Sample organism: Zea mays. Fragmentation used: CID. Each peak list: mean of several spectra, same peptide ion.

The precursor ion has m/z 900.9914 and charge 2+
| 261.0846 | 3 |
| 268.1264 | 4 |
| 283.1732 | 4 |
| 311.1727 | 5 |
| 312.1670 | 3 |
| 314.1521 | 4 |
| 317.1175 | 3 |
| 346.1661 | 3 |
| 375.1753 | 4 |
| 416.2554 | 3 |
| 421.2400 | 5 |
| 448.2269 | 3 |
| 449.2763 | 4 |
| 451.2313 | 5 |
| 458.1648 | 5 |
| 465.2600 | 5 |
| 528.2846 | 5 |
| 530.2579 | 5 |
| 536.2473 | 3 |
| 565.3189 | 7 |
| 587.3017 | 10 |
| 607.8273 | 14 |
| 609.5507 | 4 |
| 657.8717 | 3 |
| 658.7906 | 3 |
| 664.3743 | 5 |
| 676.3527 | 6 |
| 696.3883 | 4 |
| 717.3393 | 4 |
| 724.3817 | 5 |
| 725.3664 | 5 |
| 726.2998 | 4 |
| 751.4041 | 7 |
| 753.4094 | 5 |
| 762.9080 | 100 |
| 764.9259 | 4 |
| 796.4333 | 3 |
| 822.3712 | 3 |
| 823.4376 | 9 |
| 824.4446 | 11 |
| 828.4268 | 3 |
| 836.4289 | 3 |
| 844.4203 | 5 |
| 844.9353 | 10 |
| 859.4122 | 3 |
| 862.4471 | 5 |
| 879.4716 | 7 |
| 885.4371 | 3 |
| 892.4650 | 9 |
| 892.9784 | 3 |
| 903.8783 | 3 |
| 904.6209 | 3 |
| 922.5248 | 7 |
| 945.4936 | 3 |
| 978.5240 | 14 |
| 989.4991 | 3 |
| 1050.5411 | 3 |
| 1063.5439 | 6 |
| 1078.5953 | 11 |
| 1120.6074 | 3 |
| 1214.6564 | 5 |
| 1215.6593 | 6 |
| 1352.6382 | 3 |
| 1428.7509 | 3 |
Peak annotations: {"y3 +QIR": 416.2554, "y5 +TF": 664.3743, "y6 +S": 751.4041, "y7 +Q": 879.4716, "y8 +V": 978.5240, "y10 +HV": 1214.6564, "y10++": 607.8273, "y13++ +PNV": 762.9080, "y14++ +Y": 844.4203, "b5": 587.3017, "b6 +H": 724.3817, "b7 +V": 823.4376, "b8 +V": 922.5248, "b9 +Q": 1050.5411, "y7-NH3": 862.4471, "precursor-NH3++": 892.4650, "internal-PNV": 311.1727, "internal-PNVH": 448.2269, "y14++ isotope": 844.9353, "precursor-NH3++ isotope": 892.9784, "y10 isotope": 1215.6593}
Suggested sequence: IYPNVHVVQSTFQIR (secure)
Modifications: none | Molecular formula: C83H129N23O22 | Calculated mass: 1799.9683 Da | Explained intensity: 57%